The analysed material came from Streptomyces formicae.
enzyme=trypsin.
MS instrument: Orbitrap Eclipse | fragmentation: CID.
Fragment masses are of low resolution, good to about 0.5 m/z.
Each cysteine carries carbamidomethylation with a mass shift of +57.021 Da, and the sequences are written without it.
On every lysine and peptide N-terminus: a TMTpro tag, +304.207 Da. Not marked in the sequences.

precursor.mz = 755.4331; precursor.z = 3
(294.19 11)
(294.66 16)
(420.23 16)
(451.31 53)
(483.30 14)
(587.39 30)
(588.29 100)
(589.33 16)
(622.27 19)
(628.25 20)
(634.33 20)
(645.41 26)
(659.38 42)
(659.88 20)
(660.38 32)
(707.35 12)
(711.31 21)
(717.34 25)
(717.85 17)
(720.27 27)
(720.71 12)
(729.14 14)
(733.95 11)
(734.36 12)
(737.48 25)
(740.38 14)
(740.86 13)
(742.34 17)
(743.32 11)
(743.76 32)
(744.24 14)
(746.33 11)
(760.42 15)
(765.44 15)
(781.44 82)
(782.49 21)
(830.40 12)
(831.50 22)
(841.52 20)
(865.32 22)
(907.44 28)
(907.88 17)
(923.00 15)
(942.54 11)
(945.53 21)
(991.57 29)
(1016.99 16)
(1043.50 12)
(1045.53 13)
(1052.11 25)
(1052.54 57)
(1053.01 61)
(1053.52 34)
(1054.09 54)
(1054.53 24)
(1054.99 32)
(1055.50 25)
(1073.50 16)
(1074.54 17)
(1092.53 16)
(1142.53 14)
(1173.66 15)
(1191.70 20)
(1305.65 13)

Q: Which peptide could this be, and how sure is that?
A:
- DITFPLTVNQATAHK (prob. 99%)

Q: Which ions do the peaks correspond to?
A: 451.31 -> y1 +K, 588.29 -> y2 +H, 294.66 -> y2++, 659.38 -> y3 +A, 760.42 -> y4 +T, 831.50 -> y5 +A, 1073.50 -> y7 +NQ, 742.34 -> y11++, 923.00 -> y14++ +ITF, 420.23 -> b1 +D, 634.33 -> b3 +IT, 781.44 -> b4 +F, 991.57 -> b6 +PL, 1092.53 -> b7 +T, 1191.70 -> b8 +V, 1305.65 -> b9 +N, 717.34 -> b10++ +Q, 907.44 -> b14++, 942.54 -> y6-NH3, 1173.66 -> b8-H2O, 589.33 -> y2 isotope, 782.49 -> b4 isotope

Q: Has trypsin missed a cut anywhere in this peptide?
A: No missed cleavages.

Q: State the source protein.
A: Secreted protein (KY5_0109c, A0A291Q0V4), residues 52 to 66.